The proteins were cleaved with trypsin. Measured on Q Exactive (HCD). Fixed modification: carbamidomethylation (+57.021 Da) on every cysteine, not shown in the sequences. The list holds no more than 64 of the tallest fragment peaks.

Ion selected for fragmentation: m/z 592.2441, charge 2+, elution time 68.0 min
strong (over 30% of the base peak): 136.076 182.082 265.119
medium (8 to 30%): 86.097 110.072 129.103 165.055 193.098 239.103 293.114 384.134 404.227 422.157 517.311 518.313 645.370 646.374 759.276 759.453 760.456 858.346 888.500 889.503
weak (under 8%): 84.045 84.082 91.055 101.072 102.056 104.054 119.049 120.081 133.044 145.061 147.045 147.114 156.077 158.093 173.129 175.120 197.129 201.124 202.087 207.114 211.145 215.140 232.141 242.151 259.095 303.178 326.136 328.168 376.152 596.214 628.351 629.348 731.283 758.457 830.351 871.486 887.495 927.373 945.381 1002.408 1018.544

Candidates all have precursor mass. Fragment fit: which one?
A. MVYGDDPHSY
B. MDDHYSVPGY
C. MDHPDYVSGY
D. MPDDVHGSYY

MDHPDYVSGY, listed as C.

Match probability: 99%
Peaks accounted for: 136.076 [Imm-Y], 182.082 [y1], 239.103 [y2], 384.134 [b3], 759.276 [b6], 110.072 [Imm-H], 858.346 [b7], 731.283 [a6], 104.054 [Imm-M], 326.136 [y3], 830.351 [a7], 596.214 [b5], 927.373 [b8-H2O], 376.152 [int. PDY], 945.381 [b8], 1002.408 [b9]